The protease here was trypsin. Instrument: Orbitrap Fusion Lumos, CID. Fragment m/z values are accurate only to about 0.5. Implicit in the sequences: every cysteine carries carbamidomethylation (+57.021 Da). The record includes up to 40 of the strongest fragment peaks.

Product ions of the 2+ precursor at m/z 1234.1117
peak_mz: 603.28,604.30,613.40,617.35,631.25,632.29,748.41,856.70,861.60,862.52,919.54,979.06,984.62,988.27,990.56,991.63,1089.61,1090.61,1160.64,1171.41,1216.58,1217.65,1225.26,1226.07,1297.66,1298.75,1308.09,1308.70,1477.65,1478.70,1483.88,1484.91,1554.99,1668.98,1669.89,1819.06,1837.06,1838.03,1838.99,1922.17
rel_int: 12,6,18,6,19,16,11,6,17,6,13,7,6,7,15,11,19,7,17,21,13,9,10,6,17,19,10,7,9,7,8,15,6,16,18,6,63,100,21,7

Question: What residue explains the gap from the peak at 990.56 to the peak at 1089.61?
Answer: The peaks are 99.05 apart, matching valine (V) with residue mass 99.07.

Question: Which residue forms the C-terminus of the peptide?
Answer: R, that is, arginine.

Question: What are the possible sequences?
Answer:
- TSTGFHPAGGASVHAVELMAGTVGGR - 99%

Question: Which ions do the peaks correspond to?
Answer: 1837.06: y20 | 631.25: b6 | 1089.61: y11 | 613.40: b6-H2O | 1669.89: y18 isotope | 861.60: y9 | 1297.66: y13 | 1160.64: y12 | 1668.98: y18 | 990.56: y10 | 603.28: a6 | 748.41: y8 | 991.63: y10 isotope | 1225.26: p-H2O 2+ | 1477.65: b16 | 1483.88: y15 | 1478.70: b16 isotope | 1922.17: b20 | 1090.61: y11 isotope | 862.52: y9 isotope | 617.35: y7 | 984.62: b11 | 1819.06: y20-H2O | 1554.99: y16